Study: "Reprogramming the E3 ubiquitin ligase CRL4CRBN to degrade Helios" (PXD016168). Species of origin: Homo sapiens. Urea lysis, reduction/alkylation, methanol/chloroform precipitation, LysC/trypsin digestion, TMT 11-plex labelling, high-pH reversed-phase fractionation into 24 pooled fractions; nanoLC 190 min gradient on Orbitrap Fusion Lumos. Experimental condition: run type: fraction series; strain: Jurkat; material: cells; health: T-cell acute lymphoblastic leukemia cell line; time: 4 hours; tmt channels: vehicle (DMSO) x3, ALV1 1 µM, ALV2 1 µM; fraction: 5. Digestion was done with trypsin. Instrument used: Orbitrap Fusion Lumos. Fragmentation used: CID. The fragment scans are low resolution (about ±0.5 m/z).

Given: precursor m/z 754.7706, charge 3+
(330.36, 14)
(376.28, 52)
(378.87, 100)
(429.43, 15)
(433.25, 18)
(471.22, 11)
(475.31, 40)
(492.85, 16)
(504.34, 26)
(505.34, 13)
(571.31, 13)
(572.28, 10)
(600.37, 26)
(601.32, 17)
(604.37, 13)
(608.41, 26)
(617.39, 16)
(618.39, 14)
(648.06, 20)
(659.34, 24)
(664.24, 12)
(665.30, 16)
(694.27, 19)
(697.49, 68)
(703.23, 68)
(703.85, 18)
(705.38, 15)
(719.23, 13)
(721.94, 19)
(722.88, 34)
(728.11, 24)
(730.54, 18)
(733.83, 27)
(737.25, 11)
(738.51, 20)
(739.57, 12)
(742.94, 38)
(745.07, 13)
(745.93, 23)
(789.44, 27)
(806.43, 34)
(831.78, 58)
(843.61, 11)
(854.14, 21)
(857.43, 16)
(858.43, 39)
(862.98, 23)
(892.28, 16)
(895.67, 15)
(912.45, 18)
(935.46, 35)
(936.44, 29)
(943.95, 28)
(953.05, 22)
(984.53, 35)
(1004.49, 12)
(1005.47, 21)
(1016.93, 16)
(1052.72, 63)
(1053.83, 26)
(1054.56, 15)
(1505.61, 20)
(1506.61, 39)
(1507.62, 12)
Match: [TMT6plex]-IEELGSELK[TMT6plex]EHYK[TMT6plex] 0.50 / something else 0.50
Peak labels:
(330.36, 14) ?
(376.28, 52) y1
(378.87, 100) ?
(429.43, 15) ?
(433.25, 18) ?
(471.22, 11) ?
(475.31, 40) ?
(492.85, 16) ?
(504.34, 26) ?
(505.34, 13) ?
(571.31, 13) ?
(572.28, 10) ?
(600.37, 26) ?
(601.32, 17) ?
(604.37, 13) ?
(608.41, 26) ?
(617.39, 16) ?
(618.39, 14) ?
(648.06, 20) ?
(659.34, 24) y3-NH3
(664.24, 12) ?
(665.30, 16) ?
(694.27, 19) ?
(697.49, 68) ?
(703.23, 68) y7++
(703.85, 18) ?
(705.38, 15) ?
(719.23, 13) ?
(721.94, 19) ?
(722.88, 34) ?
(728.11, 24) ?
(730.54, 18) ?
(733.83, 27) ?
(737.25, 11) ?
(738.51, 20) ?
(739.57, 12) ?
(742.94, 38) ?
(745.07, 13) ?
(745.93, 23) ?
(789.44, 27) ?
(806.43, 34) ?
(831.78, 58) y10++
(843.61, 11) ?
(854.14, 21) ?
(857.43, 16) ?
(858.43, 39) b6
(862.98, 23) b11++
(892.28, 16) ?
(895.67, 15) ?
(912.45, 18) ?
(935.46, 35) ?
(936.44, 29) ?
(943.95, 28) b12++
(953.05, 22) ?
(984.53, 35) ?
(1004.49, 12) ?
(1005.47, 21) ?
(1016.93, 16) ?
(1052.72, 63) ?
(1053.83, 26) ?
(1054.56, 15) ?
(1505.61, 20) ?
(1506.61, 39) ?
(1507.62, 12) ?